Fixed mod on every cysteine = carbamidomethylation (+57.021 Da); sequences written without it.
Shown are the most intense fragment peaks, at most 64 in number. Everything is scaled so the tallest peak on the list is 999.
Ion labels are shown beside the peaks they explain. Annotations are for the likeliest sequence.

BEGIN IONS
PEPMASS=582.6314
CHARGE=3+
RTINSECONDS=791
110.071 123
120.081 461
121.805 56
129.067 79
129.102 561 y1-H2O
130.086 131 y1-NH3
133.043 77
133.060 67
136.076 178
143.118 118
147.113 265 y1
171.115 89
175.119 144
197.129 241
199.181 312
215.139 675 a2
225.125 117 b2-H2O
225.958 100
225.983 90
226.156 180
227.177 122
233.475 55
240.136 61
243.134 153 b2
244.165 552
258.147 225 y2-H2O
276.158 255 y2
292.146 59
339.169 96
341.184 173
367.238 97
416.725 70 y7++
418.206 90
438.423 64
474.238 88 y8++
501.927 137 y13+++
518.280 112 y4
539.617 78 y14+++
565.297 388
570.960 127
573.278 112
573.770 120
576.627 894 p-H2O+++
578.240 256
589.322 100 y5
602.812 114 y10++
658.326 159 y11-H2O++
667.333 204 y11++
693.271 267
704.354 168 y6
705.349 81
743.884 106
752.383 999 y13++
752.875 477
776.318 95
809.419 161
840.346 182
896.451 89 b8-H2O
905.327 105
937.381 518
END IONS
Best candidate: ELGLEKEDKDAIEEK [very strong, 99%]
Calculated mass: 1744.8731 Da; Precursor mass error: -0.4 ppm; Explained intensity: 46%; Backbone bonds with an ion: 11 of 14; Stretches of unproven order: G3-L4, K6-E7, I12-E13

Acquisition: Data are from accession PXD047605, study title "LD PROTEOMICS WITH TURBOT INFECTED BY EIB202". The sample was taken from Scophthalmus maximus. Experimental condition: material: liver lipid droplets; time: 48 hours post-injection; treatment: PBS injection (control). The protease here was trypsin. Peptides were fragmented with HCD and the spectra were recorded on Q Exactive HF.